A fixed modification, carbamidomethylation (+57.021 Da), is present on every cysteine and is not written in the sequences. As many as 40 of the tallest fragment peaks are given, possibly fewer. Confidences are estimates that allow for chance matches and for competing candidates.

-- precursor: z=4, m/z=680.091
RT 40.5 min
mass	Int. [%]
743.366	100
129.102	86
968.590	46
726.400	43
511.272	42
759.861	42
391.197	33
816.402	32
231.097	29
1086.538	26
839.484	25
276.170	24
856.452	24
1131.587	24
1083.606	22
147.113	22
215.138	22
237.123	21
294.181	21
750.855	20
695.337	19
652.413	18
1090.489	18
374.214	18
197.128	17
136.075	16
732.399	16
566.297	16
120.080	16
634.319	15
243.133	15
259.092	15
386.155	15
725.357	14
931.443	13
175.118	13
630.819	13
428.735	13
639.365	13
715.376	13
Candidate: QREVTEITEIEEEYEISKHAQR
Certainty: 0.99
Explained intensity: 62%; Observed mass: 2716.335 Da
Matched peaks:
b6 743.37
y6 726.40
y4 511.27
y12 2+ 759.86
y13 2+ 816.40
int. TE 231.10
b9 1086.54
y7 839.48
b7 856.45
y9 1131.59
int. IT 215.14
y12-H2O 2+ 750.86
y11 2+ 695.34
y3 374.21
int. IT-H2O 197.13
Imm-Y 136.08
y9 2+ 566.30
int. EI 243.13
int. EE 259.09
b6-H2O 725.36
y15 2+ 931.44
y1 175.12
y10 2+ 630.82
y5 639.37
a6 715.38

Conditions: Origin (species): Homo sapiens. Recorded for this sample: clinical group: histologically normal; time: fetal; material: heart; extract: basic reversed-phase peptide fractionation; method: basic reversed-phase fractionation, LTQ Orbitrap Elite; fraction: 06. Digestion enzyme: trypsin. The experiment used HCD for fragmentation.